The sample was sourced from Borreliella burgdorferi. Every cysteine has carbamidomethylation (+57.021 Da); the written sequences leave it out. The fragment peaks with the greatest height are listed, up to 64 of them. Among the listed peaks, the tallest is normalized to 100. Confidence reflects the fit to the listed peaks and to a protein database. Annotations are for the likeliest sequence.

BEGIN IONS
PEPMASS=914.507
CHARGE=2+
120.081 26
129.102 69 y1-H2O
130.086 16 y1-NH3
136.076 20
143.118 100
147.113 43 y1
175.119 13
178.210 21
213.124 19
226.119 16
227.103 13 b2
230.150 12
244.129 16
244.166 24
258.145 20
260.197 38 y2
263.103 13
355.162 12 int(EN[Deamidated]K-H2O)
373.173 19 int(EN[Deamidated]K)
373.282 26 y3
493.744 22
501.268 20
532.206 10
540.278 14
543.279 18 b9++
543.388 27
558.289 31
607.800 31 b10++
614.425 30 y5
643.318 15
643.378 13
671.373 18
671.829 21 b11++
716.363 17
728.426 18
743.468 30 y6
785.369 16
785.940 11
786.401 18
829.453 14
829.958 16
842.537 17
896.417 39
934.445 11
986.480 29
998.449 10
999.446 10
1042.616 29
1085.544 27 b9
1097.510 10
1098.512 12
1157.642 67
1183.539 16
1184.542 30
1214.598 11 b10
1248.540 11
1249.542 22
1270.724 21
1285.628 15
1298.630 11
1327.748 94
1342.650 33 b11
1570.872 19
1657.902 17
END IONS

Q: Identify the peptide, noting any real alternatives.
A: [Acetyl]-SPM[Oxidation]IIEN[Deamidated]KIEQILIK, secure, 99%